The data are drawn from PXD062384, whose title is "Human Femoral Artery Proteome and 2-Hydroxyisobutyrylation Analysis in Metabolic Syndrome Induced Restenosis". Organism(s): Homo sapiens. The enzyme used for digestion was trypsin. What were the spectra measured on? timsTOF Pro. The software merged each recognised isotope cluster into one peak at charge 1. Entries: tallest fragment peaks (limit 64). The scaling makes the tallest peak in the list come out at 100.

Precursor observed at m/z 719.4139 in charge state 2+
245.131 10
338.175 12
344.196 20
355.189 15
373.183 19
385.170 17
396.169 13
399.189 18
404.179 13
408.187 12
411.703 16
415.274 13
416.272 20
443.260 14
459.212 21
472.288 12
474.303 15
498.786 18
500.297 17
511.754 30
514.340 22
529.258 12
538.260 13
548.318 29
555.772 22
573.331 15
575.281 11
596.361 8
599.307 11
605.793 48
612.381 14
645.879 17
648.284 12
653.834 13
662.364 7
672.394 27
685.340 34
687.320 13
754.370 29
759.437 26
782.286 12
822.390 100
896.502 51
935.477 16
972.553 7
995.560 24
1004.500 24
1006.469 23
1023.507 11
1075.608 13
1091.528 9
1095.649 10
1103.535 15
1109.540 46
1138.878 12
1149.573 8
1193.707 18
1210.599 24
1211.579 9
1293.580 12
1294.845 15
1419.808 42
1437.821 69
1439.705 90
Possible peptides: {"FPVVVHSVTPSLR": "99%"}
Molecular formula: C67H108N18O17
Precursor mass error: -0.5 ppm
Intensity explained: 22%
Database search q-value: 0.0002
Protein: Phosphatidylinositol 4-kinase alpha (PI4KA, P42356)
Residues: 496-508
Protein's organism: Homo sapiens
Stretches of unproven order: P10-R13
Explained peaks:
245.131 10 b(2)
338.175 12 n/a
344.196 20 b(3)
355.189 15 n/a
373.183 19 n/a
385.170 17 n/a
396.169 13 n/a
399.189 18 n/a
404.179 13 n/a
408.187 12 n/a
411.703 16 n/a
415.274 13 n/a
416.272 20 n/a
443.260 14 b(4)
459.212 21 n/a
472.288 12 y(4)
474.303 15 n/a
498.786 18 n/a
500.297 17 n/a
511.754 30 n/a
514.340 22 n/a
529.258 12 n/a
538.260 13 n/a
548.318 29 n/a
555.772 22 n/a
573.331 15 y(5)
575.281 11 n/a
596.361 8 n/a
599.307 11 n/a
605.793 48 n/a
612.381 14 n/a
645.879 17 y(12)++
648.284 12 n/a
653.834 13 n/a
662.364 7 n/a
672.394 27 y(6)
685.340 34 n/a
687.320 13 n/a
754.370 29 n/a
759.437 26 y(7)
782.286 12 n/a
822.390 100 n/a
896.502 51 y(8)
935.477 16 n/a
972.553 7 n/a
995.560 24 y(9)
1004.500 24 n/a
1006.469 23 n/a
1023.507 11 n/a
1075.608 13 n/a
1091.528 9 n/a
1095.649 10 n/a
1103.535 15 n/a
1109.540 46 n/a
1138.878 12 n/a
1149.573 8 n/a
1193.707 18 y(11)
1210.599 24 n/a
1211.579 9 n/a
1293.580 12 n/a
1294.845 15 n/a
1419.808 42 n/a
1437.821 69 precursor
1439.705 90 n/a